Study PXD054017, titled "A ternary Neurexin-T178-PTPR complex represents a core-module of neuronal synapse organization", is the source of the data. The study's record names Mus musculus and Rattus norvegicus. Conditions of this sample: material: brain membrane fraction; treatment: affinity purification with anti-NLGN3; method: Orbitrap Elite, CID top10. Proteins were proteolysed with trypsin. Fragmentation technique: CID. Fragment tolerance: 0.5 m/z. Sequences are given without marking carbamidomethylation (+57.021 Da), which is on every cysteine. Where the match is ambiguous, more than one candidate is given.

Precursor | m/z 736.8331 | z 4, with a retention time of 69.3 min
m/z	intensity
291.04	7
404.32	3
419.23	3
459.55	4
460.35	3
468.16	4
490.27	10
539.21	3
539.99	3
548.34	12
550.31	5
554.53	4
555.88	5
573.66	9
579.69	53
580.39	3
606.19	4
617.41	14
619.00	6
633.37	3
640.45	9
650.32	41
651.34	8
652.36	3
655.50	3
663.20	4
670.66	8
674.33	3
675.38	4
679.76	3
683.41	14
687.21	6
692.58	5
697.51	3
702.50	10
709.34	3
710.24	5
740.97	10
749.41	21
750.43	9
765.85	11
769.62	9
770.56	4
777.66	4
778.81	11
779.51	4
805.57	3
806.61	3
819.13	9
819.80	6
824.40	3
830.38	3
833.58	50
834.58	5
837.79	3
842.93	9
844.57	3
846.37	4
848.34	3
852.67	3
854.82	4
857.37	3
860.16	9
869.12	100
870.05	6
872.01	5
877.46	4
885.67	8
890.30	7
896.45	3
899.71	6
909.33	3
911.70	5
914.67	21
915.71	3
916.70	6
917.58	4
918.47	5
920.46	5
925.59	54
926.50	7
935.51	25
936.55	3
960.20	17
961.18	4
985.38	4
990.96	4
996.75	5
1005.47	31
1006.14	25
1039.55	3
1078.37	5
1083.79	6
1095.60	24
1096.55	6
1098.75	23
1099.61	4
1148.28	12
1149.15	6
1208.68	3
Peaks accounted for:
y5: 490.27
y6 +C: 650.32
y7 +V: 749.41
y8 +W: 935.51
y9 +C: 1095.60
y9++: 548.34
y11++ +AL: 640.45
b5: 550.31
b11++: 683.41
b12++ +D: 740.97
b13++ +G: 769.62
b14++ +Q: 833.58
b15++ +A: 869.12
b15+++: 579.69
b16++ +L: 925.59
b16+++: 617.41
b17++ +C: 1005.47
b18++ +W: 1098.75
b19++ +V: 1148.28
b19+++: 765.85
b20+++ +C: 819.13
b21+++ +A: 842.93
b22+++ +Q: 885.67
b23+++ +S: 914.67
y8-NH3: 918.47
b15-H2O++: 860.16
y6 isotope: 651.34
y7 isotope: 750.43
y8 isotope: 936.55
y9 isotope: 1096.55
Call: HGEILHLFCEEDGQALCWVCAQSGK
Estimated confidence: 0.99
Next best: none
Mass error: -2.3 ppm | Bond coverage: 14 of 24 | Order not shown by the fragments: H1-L5, H6-E11, G24-K25